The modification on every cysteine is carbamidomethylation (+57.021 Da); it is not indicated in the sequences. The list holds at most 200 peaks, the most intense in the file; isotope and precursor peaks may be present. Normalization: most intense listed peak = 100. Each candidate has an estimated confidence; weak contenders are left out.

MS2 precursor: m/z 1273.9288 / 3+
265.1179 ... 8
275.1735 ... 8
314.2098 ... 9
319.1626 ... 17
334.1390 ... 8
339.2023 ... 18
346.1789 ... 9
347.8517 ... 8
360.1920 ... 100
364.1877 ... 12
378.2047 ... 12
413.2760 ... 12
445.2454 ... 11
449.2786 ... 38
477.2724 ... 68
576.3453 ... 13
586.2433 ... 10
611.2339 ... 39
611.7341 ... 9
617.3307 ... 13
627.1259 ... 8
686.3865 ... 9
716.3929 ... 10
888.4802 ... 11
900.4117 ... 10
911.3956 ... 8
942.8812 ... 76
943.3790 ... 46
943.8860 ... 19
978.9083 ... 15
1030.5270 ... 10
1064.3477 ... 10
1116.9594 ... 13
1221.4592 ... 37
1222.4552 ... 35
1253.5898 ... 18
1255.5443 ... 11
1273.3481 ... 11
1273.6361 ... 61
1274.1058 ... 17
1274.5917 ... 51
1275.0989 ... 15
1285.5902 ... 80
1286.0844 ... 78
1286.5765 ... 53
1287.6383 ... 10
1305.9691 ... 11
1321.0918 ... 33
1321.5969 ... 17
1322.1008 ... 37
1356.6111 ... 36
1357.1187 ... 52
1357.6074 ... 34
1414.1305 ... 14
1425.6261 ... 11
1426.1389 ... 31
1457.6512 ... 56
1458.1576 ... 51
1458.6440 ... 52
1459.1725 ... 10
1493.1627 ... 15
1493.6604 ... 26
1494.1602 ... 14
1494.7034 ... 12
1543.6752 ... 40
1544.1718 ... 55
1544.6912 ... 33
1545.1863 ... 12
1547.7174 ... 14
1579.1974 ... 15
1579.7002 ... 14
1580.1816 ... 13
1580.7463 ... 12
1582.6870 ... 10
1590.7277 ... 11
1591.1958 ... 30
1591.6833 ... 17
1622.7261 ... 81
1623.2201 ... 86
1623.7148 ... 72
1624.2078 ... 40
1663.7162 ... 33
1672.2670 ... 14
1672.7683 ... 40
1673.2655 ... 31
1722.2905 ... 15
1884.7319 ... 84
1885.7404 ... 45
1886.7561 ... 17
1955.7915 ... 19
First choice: YTIVVSATASDAAPLQYLAPYSGCSM(+15.99)GEYFRDN(+0.98)GK
Confidence: more likely than not, 80%
Neutral mass: 3818.765 Da
Peak assignments: b2 at 265.1179; internal TIV at 314.2098; y3 at 319.1626; internal PLQ at 339.2023; b3-H2O at 360.1920; b3 at 378.2047; internal TIVV at 413.2760; internal YLAP at 445.2454; a4 at 449.2786; b4 at 477.2724; b5 at 576.3453; internal PLQYLA at 686.3865; b7-H2O at 716.3929; b9-H2O at 888.4802; y7 at 900.4117; y16²⁺ at 942.8812; y16²⁺+i at 943.3790; y16²⁺+2i at 943.8860; y22²⁺ at 1285.5902; y22²⁺+i at 1286.0844; y22²⁺+2i at 1286.5765; y23²⁺ at 1321.0918; y23²⁺+i at 1321.5969; y23²⁺+2i at 1322.1008; y24²⁺ at 1356.6111; y24²⁺+i at 1357.1187; y25²⁺ at 1414.1305; y26²⁺ at 1457.6512; y26²⁺+i at 1458.1576; y27²⁺ at 1493.1627; y27²⁺+i at 1493.6604; y27²⁺+2i at 1494.1602; y28²⁺ at 1543.6752; y28²⁺+i at 1544.1718; y29²⁺ at 1579.1974; y29²⁺+i at 1579.7002; y30-CH4SO²⁺ at 1590.7277; y30²⁺ at 1622.7261; y30²⁺+i at 1623.2201; y30²⁺+2i at 1623.7148; y30²⁺+3i at 1624.2078; y31-NH3²⁺ at 1663.7162; y31²⁺ at 1672.2670; y31²⁺+i at 1672.7683; y31²⁺+2i at 1673.2655; y16 at 1884.7319; y16+i at 1885.7404; y16+2i at 1886.7561; y17 at 1955.7915

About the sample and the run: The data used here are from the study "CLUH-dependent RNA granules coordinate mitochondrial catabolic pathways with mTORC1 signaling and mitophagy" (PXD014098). The biological material was derived from Mus musculus. The study asks how the mRNA-binding protein CLUH organises mitochondrial metabolism in liver cells in response to nutrients. Label-free proteomics compared primary hepatocytes from liver-specific Cluh knockout mice and wild-type littermates, under basal glucose-rich medium and after 2 h of HBSS starvation. Sample conditions: material: primary hepatocytes; genotype: liver-specific Cluh knockout. Enzyme used for proteolysis: trypsin. The instrument was Q Exactive, and the fragmentation method was HCD.